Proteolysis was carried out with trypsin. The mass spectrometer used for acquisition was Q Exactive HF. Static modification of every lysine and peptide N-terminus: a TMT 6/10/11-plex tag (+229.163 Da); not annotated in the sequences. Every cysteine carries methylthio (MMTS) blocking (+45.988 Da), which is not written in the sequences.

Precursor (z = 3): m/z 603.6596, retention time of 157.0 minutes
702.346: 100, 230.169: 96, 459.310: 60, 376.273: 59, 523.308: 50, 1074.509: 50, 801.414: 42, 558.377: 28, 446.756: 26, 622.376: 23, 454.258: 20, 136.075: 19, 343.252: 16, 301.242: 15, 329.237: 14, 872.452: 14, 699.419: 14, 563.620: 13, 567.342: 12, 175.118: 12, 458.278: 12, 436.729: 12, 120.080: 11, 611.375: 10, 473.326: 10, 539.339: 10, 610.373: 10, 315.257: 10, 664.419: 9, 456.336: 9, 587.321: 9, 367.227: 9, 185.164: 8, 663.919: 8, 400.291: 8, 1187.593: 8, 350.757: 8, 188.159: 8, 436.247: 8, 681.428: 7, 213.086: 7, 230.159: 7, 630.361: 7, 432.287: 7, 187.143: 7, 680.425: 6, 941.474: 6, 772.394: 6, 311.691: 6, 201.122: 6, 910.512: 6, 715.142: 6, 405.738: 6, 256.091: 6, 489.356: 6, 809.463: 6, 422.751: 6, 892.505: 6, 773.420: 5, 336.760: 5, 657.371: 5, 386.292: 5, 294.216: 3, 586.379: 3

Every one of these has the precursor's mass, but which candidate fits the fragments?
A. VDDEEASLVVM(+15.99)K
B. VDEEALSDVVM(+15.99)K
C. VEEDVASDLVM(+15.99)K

C, VEEDVASDLVM(+15.99)K. Ion matches (b and y): 6 for A, 7 for B and 12 for C.

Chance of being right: 99%
Fragment annotation:
  702.346 b4
  230.169 whole tag
  459.310 y2-CH4SO
  376.273 y1
  523.308 y2
  1074.509 b8
  801.414 b5
  558.377 y3-CH4SO
  622.376 y3
  301.242 a1
  329.237 b1
  872.452 b6
  458.278 b2
  587.321 b3
  1187.593 b9
  941.474 b7-H2O
  311.691 y3++
  773.420 a5